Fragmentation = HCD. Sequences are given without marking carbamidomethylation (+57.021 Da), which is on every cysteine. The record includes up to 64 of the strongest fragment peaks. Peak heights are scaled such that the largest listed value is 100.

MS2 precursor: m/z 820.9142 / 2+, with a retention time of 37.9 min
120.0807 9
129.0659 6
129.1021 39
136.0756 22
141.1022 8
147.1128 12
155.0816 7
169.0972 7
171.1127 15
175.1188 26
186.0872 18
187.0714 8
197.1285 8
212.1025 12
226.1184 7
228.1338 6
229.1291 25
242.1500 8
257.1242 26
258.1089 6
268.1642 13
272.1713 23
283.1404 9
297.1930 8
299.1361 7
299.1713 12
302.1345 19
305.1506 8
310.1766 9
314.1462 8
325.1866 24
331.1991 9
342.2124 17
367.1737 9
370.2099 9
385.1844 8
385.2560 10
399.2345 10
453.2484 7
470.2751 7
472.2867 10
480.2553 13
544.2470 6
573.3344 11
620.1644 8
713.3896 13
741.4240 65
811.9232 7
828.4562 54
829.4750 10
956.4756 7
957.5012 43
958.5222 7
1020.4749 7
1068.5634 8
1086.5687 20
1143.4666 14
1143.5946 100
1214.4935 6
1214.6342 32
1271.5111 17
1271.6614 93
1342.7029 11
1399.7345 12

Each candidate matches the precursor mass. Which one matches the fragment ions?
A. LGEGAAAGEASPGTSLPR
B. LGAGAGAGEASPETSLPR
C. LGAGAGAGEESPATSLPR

LGAGAGAGEESPATSLPR, labeled C. Ion types: b and y; matched: 6 for A, 10 for B and 12 for C.

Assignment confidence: 99%
Annotation: 741.4240 y_7+, 828.4562 y_8+, 957.5012 y_9+, 257.1242 int(GAGA), 175.1188 y_1+, 272.1713 y_2+, 186.0872 int(GAG), 342.2124 a_5+, 171.1127 b_2+, 480.2553 b_7-H2O+, 299.1713 b_4+, 573.3344 y_5+, 472.2867 y_4+, 385.2560 y_3+, 370.2099 b_5+, 242.1500 b_3+, 258.1089 int(AGE)